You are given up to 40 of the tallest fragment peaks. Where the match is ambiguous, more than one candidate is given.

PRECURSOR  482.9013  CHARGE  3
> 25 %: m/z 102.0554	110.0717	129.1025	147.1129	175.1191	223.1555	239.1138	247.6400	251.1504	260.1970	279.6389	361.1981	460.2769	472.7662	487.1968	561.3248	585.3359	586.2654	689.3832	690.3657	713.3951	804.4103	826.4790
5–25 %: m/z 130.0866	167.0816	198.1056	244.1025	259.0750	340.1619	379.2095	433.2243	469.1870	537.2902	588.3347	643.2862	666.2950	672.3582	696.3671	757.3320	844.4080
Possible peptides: {"THTM(ox)VGNETAELK": "99%"}
Backbone bonds with an ion: 10 of 12; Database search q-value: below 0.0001; Source protein: Kinesin-like protein Klp61F (Klp61F, P46863); Precursor neutral mass: 1445.682 Da; Order not shown by the fragments: T1-H2, A10-E11
Interpreted peaks:
ion	m/z
imm(H)	110.0717
b4	487.1968
y1	147.1129
y4	460.2769
y5	561.3248
y2	260.1970
y1-H2O	129.1025
b5	586.2654
y6	690.3657
imm(E)	102.0554
b2	239.1138
y7	804.4103
y1-NH3	130.0866
b6	643.2862
y6-H2O	672.3582
b4^2	244.1025
b3	340.1619
b4-H2O	469.1870
y8-NH3	844.4080
b7	757.3320

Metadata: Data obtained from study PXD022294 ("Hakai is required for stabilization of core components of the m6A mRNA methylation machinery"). Organism of origin: Drosophila melanogaster. Recorded for this sample: strain: S2R+; material: cells; genotype: control knockdown (lacZ dsRNA). Protease: trypsin. MS2 spectra: HCD, acquired on Q Exactive Plus.